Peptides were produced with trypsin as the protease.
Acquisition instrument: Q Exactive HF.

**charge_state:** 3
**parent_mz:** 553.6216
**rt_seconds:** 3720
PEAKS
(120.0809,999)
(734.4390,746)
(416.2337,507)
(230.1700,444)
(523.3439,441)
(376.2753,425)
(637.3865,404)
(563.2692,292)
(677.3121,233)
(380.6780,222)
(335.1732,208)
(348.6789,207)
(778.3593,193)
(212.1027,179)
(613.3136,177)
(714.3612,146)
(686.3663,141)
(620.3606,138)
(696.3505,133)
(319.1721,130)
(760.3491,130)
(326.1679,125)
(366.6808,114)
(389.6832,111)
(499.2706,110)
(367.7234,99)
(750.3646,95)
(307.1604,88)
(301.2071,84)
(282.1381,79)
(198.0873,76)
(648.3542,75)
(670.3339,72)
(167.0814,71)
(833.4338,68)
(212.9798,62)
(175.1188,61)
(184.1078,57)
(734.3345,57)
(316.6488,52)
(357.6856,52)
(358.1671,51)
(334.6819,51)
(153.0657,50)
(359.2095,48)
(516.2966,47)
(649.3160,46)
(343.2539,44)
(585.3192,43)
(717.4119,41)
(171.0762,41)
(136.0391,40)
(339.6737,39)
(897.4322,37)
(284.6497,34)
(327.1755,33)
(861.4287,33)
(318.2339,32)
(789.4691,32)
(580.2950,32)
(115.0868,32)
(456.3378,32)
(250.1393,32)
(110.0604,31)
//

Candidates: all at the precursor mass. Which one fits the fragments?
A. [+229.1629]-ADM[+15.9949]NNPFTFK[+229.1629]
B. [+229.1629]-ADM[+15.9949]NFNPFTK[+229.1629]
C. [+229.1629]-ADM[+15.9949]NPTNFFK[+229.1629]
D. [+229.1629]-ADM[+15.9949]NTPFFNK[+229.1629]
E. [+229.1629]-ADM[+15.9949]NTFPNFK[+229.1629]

Option E: [+229.1629]-ADM[+15.9949]NTFPNFK[+229.1629]. Count the b and y ions that match: 6 for A, 5 for B, 6 for C, 7 for D and 10 for E.

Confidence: 99%
Interpreted peaks:
120.0809	imm F
184.1078	internal-PN-CO
212.1027	internal-PN
230.1700	intact tag
301.2071	b1
359.2095	y4-NH3++
367.7234	y4++
376.2753	y1
416.2337	b2
499.2706	b3-CH4SO
523.3439	y2
563.2692	b3
613.3136	y8-H2O++
620.3606	y3-NH3
637.3865	y3
649.3160	a4
677.3121	b4
714.3612	b5-CH4SO
717.4119	y4-NH3
734.4390	y4
750.3646	a5
760.3491	b5-H2O
778.3593	b5
861.4287	b6-CH4SO